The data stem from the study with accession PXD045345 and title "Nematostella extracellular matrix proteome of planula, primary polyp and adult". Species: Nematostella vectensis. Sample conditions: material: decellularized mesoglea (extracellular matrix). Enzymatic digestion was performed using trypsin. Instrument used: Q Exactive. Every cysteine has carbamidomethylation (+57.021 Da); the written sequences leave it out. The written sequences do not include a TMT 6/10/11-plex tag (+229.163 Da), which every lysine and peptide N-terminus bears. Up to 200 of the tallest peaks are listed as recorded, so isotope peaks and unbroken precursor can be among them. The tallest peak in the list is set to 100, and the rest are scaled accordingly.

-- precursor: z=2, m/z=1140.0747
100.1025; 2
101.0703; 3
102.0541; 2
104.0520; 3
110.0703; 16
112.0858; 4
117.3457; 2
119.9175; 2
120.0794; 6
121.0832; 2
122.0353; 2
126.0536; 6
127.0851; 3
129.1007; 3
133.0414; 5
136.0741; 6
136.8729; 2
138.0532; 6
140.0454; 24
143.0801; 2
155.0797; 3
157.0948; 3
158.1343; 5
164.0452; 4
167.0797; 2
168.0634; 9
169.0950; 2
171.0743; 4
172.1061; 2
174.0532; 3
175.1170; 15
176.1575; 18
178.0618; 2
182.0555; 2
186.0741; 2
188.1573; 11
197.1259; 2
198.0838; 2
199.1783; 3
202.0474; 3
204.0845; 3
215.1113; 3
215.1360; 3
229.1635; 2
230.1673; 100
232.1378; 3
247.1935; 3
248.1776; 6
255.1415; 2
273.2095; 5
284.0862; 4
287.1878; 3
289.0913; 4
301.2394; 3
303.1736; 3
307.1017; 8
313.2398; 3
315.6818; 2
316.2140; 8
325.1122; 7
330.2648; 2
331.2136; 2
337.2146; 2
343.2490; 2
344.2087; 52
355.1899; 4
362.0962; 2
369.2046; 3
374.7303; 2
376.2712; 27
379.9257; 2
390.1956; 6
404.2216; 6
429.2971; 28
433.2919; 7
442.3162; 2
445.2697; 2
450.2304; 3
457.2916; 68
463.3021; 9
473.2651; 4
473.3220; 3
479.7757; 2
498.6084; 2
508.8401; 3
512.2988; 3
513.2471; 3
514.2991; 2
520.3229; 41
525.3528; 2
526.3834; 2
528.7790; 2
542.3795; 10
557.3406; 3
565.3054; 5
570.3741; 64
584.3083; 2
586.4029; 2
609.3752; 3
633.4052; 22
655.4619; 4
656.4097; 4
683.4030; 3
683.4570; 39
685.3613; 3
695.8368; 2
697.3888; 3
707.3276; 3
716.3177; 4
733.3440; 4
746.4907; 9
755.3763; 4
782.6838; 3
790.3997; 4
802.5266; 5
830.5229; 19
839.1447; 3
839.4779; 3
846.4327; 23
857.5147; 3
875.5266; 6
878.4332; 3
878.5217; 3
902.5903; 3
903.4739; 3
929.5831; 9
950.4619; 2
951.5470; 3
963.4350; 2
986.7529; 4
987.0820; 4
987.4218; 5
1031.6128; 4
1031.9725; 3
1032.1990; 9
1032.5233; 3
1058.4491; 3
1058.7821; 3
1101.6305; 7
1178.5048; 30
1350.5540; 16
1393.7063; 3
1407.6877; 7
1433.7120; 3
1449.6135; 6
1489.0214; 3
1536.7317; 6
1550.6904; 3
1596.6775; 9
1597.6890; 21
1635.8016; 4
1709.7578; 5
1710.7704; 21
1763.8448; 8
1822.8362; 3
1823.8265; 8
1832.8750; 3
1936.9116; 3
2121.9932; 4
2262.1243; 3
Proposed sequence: NLIIFVGDGCDINTNTAGR (0.99)
Modified residues: only the fixed ones
Matched intensity: 48%
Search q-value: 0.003
Precursor neutral mass: 2278.135 Da
Peak annotations: 175.1170 is y1, 232.1378 is y2, 303.1736 is y3, 404.2216 is y4, 733.3440 is y7, 846.4327 is y8, 1178.5048 is y11, 1350.5540 is y13, 1449.6135 is y14, 1596.6775 is y15, 1709.7578 is y16, 344.2087 is b1, 457.2916 is b2, 570.3741 is b3, 683.4570 is b4, 830.5229 is b5, 929.5831 is b6, 1101.6305 is b8, 1433.7120 is b11, 215.1113 is y2-NH3, 716.3177 is y7-NH3, 316.2140 is a1, 429.2971 is a2, 542.3795 is a3, 655.4619 is a4, 802.5266 is a5, 129.1007 is int VG-CO, 157.0948 is int VG, 112.0858 is immonium R-NH3, 120.0794 is immonium F, 133.0414 is immonium C(cam), 230.1673 is whole tag